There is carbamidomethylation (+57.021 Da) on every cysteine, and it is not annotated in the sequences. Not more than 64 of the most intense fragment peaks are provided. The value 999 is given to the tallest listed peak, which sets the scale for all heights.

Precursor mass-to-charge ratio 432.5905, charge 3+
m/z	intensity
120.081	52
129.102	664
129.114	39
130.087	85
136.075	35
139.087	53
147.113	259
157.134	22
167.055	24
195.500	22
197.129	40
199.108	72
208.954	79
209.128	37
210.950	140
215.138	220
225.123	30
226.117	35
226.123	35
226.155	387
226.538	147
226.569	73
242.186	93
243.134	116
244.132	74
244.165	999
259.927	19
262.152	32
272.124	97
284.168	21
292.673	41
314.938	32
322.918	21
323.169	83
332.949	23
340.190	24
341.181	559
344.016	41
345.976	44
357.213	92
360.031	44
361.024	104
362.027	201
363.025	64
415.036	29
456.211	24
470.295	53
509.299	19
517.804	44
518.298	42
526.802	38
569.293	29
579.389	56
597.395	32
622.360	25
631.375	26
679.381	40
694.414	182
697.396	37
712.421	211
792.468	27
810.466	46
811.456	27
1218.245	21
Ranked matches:
* ELLKLDPKDPK | 98%
Mods: none
Molecular formula: C59H102N14O18
Bonds covered: 5 of 10
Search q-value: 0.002
Marked peaks:
  129.102 y1-H2O
  130.087 y1-NH3
  147.113 y1
  215.138 a2
  225.123 b2-H2O
  226.155 y2-H2O
  242.186 int. LK
  243.134 b2
  244.165 y2
  292.673 y5(2+)
  341.181 y3-H2O
  357.213 int. KLD
  456.211 int. DPKD
  470.295 int. LKLD
  526.802 b9(2+)
  579.389 b5-H2O
  597.395 b5
  694.414 b6-H2O
  712.421 b6

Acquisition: Sampled organism(s): Fomitopsis pinicola. The digestion used trypsin. What were the spectra measured on? Orbitrap Exploris 480.